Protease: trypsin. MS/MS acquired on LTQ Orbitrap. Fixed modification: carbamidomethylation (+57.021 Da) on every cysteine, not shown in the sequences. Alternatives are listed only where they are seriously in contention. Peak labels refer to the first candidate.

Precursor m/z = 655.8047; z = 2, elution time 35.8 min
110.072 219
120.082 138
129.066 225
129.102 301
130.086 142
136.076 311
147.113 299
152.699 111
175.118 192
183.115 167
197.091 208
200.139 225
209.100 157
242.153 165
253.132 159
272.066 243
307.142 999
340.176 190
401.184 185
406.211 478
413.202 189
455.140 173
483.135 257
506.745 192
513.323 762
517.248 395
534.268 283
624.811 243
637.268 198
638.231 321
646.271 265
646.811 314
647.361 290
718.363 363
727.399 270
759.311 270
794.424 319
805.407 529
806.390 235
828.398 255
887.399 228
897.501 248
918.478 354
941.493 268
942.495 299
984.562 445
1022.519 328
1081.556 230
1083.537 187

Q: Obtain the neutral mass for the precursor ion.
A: It comes to 1309.595 Da, via (m/z − 1.00728) × 2.

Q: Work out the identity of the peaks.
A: 307.142: y2, 406.211: y3, 517.248: y4-NH3, 1022.519: y8, 794.424: y6, 129.102: y1-H2O, 147.113: y1, 647.361: y5, 534.268: y4, 759.311: b6-H2O, 272.066: b2-NH3, 887.399: b7-H2O, 130.086: y1-NH3, 120.082: imm. F

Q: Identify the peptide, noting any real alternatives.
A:
- QCNNFLQVCK (0.99)

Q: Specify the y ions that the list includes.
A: y1, y2, y3, y4, y5, y6 and y8.

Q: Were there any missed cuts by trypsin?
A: No.

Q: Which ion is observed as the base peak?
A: The annotation at m/z 307.142 is y2, which stands for the last 2 residues (CK), charge 1+.

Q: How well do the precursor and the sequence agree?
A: The error is +3.1 ppm relative to the theoretical m/z of 655.8026.